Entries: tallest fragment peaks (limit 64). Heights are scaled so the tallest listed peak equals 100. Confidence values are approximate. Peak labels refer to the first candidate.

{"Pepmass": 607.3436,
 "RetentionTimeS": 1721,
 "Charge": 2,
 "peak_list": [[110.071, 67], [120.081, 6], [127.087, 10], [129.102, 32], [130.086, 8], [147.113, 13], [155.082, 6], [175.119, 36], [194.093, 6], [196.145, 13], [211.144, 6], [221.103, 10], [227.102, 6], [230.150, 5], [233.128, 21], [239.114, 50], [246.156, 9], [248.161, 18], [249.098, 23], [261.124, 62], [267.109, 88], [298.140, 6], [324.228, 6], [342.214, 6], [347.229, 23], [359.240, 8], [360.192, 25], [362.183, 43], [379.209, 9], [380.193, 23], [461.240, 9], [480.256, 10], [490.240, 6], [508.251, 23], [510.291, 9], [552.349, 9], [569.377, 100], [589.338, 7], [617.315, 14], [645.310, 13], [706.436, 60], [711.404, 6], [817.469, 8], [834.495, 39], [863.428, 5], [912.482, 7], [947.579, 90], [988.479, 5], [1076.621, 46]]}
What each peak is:
  175.12 y1 +R
  246.16 y2 +A
  359.24 y3 +I
  569.38 y5 +PI
  706.44 y6 +H
  834.50 y7 +Q
  947.58 y8 +L
  1076.62 y9 +E
  267.11 b2 +HE
  380.19 b3 +L
  508.25 b4 +Q
  645.31 b5 +H
  342.21 y3-NH3
  552.35 y5-NH3
  817.47 y7-NH3
  249.10 b2-H2O
  362.18 b3-H2O
  490.24 b4-H2O
  239.11 a2
  480.26 a4
  617.32 a5
  211.14 int. PI
  324.23 int. PII
  379.21 int. LQH
  110.07 Imm-H
Peptide candidates: {"HELQHPIIAR": "near certain"}
Modified residues: none
Chemical formula: C54H88N18O14
Theoretical neutral mass: 1212.6727 Da
Cleavages seen: 8 of 9
Protein match: Contactin-associated protein-like 2 (CNTNAP2, Q9UHC6)
Species: Homo sapiens
Neutral mass: 1212.673 Da
Order not fixed by the main ion series: P6-I7

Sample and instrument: Organism: Homo sapiens. Conditions of this sample: clinical group: histologically normal; time: adult; material: frontal cortex; extract: SDS-PAGE gel protein fractionation; method: gel fractionation, LTQ Orbitrap Elite; fraction: 05. Enzyme used for proteolysis: trypsin. Precursors were fragmented using HCD.